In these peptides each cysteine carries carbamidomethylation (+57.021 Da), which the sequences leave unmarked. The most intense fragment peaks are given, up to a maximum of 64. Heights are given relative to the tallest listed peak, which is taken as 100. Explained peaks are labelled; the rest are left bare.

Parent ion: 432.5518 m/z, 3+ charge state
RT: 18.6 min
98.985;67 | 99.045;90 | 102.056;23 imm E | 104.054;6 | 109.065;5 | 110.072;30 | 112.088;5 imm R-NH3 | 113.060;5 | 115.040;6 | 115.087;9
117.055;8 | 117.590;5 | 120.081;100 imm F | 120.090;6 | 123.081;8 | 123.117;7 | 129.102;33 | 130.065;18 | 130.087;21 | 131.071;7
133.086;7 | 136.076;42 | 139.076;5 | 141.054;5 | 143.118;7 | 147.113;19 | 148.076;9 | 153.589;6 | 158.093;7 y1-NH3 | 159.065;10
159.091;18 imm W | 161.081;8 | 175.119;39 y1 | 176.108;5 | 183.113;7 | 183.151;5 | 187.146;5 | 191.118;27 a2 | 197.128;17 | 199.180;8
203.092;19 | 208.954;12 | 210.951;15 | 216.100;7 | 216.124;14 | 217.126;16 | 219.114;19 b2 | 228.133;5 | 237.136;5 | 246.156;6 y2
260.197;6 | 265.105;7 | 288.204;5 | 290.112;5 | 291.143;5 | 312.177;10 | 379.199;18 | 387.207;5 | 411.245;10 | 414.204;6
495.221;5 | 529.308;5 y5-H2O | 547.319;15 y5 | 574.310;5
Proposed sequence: FATNWELSTAR
Conf.: strong, 90%
Modifications: none | Molecular formula: C58H86N16O18 | Theoretical neutral mass: 1294.6306 Da | Error: +2.3 ppm | Share of listed intensity explained: 28% | Observed mass: 1294.634 Da

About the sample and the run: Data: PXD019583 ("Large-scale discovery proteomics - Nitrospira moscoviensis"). Organism(s): Nitrospira moscoviensis. Sample details: strain: M-1; genome: NZ_CP011801.1; material: cells; medium: NOB mineral salts medium with nitrite; setting: membrane bioreactor, steady state; extract: membrane protein fraction (DDM solubilised). Peptides were generated by digestion with trypsin. Data were collected on Q Exactive.